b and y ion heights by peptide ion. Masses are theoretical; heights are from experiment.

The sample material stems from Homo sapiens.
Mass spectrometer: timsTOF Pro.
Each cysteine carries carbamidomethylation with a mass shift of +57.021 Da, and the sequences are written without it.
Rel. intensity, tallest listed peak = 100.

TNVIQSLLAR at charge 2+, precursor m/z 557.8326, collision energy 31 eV
216.0979/46 <b2>
315.1663/16 <b3>
359.2401/45 <y3>
428.2504/59 <b4>
472.3242/37 <y4>
559.3562/66 <y5>
687.4148/81 <y6>
800.4988/100 <y7>
899.5673/85 <y8>
1013.6102/39 <y9>

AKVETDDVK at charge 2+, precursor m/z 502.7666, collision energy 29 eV
299.2078/99 <b3>
361.2082/43 <y3>
577.2828/34 <y5>
706.3254/75 <y6>
759.3519/60 <b7>
805.3938/100 <y7>
858.4203/27 <b8>

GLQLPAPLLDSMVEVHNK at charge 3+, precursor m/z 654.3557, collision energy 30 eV
261.1557/59 <y2>
299.1714/50 <b3>
497.2831/58 <y4>
626.3256/81 <y5>
691.3608/86 <y12(2+)>
725.3940/100 <y6>
775.4058/71 <y14(2+)>
895.9771/84 <y16(2+)>
943.4666/58 <y8>
1171.5776/58 <y10>

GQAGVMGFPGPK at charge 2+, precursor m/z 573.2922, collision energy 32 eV
257.1244/67 <b3>
398.2398/48 <y4>
413.2143/100 <b5>
545.3082/47 <y5>
602.3297/36 <y6>
733.3702/88 <y7>
832.4386/28 <y8>
889.4600/27 <y9>
960.4971/55 <y10>

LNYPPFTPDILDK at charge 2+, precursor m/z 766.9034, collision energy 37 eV
228.1343/66 <b2>
375.2238/65 <y3>
585.3031/100 <b5>
603.3348/60 <y5>
700.3876/79 <y6>
801.4352/45 <y7>
833.4192/61 <b7>
948.5037/17 <y8>
1045.5564/62 <y9>
1142.6093/47 <y10>

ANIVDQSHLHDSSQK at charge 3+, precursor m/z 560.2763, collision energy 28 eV
362.2034/22 <y3>
564.2624/39 <y5>
583.7811/98 <y10(2+)>
615.7968/20 <b11(2+)>
641.2946/60 <y11(2+)>
690.8287/100 <y12(2+)>
701.3213/30 <y6>
747.3708/88 <y13(2+)>
814.4053/46 <y7>
951.4643/33 <y8>
1038.4963/58 <y9>
1281.5818/25 <y11>

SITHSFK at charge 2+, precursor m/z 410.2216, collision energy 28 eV
381.2133/66 <y3>
439.2299/51 <b4>
518.2722/84 <y4>
526.2620/100 <b5>
619.3198/29 <y5>

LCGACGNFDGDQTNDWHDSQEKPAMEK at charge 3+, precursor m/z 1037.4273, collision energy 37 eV
274.1220/52 <b2>
402.1806/55 <b4>
562.2112/73 <b5>
575.2858/65 <y5>
733.2756/54 <b7>
743.3432/82 <y12(2+)>
800.8566/68 <y13(2+)>
880.3440/46 <b8>
960.4819/69 <y8>
972.4313/84 <y16(2+)>
995.3710/50 <b9>
1058.4554/100 <y18(2+)>
1115.9689/64 <y19(2+)>
1167.4193/6 <b11>
1275.0353/46 <y22(2+)>
1295.4779/33 <b12>
1625.5955/18 <b15>

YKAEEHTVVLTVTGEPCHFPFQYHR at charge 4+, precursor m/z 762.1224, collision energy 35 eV
479.7351/97 <b8(2+)>
492.2453/88 <b4>
529.2693/81 <b9(2+)>
566.2778/94 <y8(2+)>
636.3351/72 <b11(2+)>
694.8195/89 <y10(2+)>
758.3468/39 <b6>
787.8515/8 <y12(2+)>
838.3754/100 <y13(2+)>
847.4210/76 <y6>
958.4629/43 <b8>
994.4894/27 <y7>
1131.5482/10 <y8>
1388.6317/35 <y10>

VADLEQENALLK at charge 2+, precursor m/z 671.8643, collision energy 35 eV
656.3250/39 <b6>
687.4036/41 <y6>
815.4622/100 <y7>
944.5048/40 <y8>
970.4476/34 <b9>
1172.6157/45 <y10>
1196.6157/51 <b11>

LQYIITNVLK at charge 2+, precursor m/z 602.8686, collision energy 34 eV
242.1499/82 <b2>
359.2653/51 <y3>
405.2133/75 <b3>
473.3082/41 <y4>
574.3559/70 <y5>
687.4399/49 <y6>
800.5240/100 <y7>
963.5873/82 <y8>

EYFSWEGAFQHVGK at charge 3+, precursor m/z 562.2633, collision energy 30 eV
358.1979/69 <y6(2+)>
422.2272/33 <y8(2+)>
440.2616/47 <y4>
486.7485/40 <y9(2+)>
568.3202/30 <y5>
579.7881/37 <y10(2+)>
623.3042/42 <y11(2+)>
696.8384/14 <y12(2+)>
715.3886/41 <y6>
786.4257/40 <y7>
843.4471/100 <y8>
972.4897/28 <y9>
1158.5691/23 <y10>
1245.6011/27 <y11>

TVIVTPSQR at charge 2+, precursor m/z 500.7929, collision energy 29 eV
487.2623/81 <y4>
588.3100/85 <y5>
687.3784/100 <y6>
800.4625/97 <y7>
899.5309/13 <y8>

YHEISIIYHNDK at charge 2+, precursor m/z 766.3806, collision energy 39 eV
301.1295/64 <b2>
430.1721/31 <b3>
513.2416/44 <y4>
543.2562/59 <b4>
630.2882/17 <b5>
676.3049/38 <y5>
743.3723/39 <b6>
789.3890/100 <y6>
856.4564/17 <b7>
902.4730/37 <y7>
989.5051/22 <y8>
1019.5197/51 <b8>
1102.5891/23 <y9>
1231.6317/10 <y10>